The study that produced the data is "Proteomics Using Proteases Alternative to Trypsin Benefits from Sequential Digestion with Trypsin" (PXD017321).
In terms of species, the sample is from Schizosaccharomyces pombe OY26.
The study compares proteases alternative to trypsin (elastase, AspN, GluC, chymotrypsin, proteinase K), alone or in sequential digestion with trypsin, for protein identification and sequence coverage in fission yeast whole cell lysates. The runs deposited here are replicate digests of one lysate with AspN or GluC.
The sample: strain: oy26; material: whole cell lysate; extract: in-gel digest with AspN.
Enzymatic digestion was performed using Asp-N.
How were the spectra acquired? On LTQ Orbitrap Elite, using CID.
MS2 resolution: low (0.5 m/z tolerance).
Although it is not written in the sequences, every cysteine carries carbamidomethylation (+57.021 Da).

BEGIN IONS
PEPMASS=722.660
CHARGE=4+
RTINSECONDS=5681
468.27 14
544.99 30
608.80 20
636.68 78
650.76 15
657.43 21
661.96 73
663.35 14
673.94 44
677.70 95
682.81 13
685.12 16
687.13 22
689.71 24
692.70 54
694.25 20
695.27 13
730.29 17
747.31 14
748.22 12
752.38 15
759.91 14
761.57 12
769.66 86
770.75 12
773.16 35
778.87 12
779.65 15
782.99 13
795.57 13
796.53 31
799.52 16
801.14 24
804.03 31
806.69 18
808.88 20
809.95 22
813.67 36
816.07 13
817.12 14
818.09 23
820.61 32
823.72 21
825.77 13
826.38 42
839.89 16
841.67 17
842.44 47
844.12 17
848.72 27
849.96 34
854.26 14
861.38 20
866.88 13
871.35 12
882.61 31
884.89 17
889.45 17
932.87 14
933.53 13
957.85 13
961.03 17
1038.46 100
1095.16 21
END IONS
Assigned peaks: 861.38 is y8, 769.66 is y14^2, 826.38 is y15^2 +L, 882.61 is y16^2 +I, 1038.46 is y19^2 +PLT, 692.70 is y19^3, 773.16 is y21^3 +KL
Ranked matches:
1) DETPEKLPLTILLAHKLNAAMSVARR: 0.99
Mods: none
Chemical formula: C127H219N37O37S
Matched intensity: 22%
Bond coverage: 6 of 25
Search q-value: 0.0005
Protein match: S-adenosylmethionine synthase (sam1, O60198)
Location: 131-156
Precursor neutral mass: 2886.611 Da
Order not fixed by the main ion series: D1-E5, K6-L7, P8-T10, L13-N18, A19-R26